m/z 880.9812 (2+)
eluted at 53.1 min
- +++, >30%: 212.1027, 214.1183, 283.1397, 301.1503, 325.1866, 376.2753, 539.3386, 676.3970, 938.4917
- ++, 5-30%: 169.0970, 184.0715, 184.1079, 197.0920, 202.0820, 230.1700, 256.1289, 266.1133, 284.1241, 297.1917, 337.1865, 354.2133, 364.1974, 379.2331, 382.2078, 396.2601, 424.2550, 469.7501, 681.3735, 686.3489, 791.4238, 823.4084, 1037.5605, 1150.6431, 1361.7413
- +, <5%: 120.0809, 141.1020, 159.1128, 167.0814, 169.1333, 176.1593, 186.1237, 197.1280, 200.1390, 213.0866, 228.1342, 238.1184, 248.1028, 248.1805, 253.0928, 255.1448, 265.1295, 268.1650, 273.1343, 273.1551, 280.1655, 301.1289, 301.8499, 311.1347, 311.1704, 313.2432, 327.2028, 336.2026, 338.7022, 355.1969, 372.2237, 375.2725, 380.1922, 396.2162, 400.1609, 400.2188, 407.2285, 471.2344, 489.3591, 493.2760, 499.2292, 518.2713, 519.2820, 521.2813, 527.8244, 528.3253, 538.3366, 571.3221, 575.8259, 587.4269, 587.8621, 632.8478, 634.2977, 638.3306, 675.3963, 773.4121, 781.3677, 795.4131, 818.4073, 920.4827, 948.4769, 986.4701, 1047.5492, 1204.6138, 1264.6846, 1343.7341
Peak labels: {"y1 +K(tmt)": 376.2753, "y2 +Y": 539.3386, "y3 +H": 676.3970, "y4 +D": 791.4238, "y5 +F": 938.4917, "y6 +V": 1037.5605, "y6(2+)": 519.2820, "y7 +I": 1150.6431, "y7(2+)": 575.8259, "y8 +N": 1264.6846, "y8(2+)": 632.8478, "y9 +P": 1361.7413, "y9(2+)": 681.3735, "b2 +VN": 214.1183, "b3 +S": 301.1503, "b4 +V": 400.2188, "y4-H2O": 773.4121, "y5-H2O": 920.4827, "y9-H2O": 1343.7341, "b2-NH3": 197.0920, "b3-H2O": 283.1397, "b3-NH3": 284.1241, "b4-H2O": 382.2078, "b11-H2O": 1204.6138, "a2": 186.1237, "a3": 273.1551, "a4": 372.2237, "int VP-CO": 169.1333, "int NS-H2O": 184.0715, "int PN-CO": 184.1079, "int VP": 197.1280, "int NI-CO": 200.1390, "int NS": 202.0820, "int PN": 212.1027, "int NI": 228.1342, "int DH": 253.0928, "int HY-CO": 273.1343, "int HY": 301.1289, "int VPN": 311.1704, "int PNI": 325.1866, "int NIV": 327.2028, "int FDH": 400.1609, "int VPNI": 424.2550, "int VFDH": 499.2292, "int PNIVF": 571.3221, "int PNIVFD": 686.3489, "F immonium": 120.0809, "whole tag": 230.1700}
Candidate: VNSVPNIVFDHYK(tmt)
Match probability: 0.99
PTMs: a TMT 6/10/11-plex tag on K13 | Elemental formula: C79[13C]4H126N19[15N]O22 | Bonds covered: 11 of 12 | Precursor neutral mass: 1759.948 Da

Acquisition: This sample is of Haliotis discus hannai origin. Sample conditions: run type: fraction series; material: cerebral ganglion; time of day: 00:00 (group D) and 12:00 (group L) mixed in TMT set. The proteins had been digested by trypsin. Fragmentation by HCD; spectra measured on LTQ FT.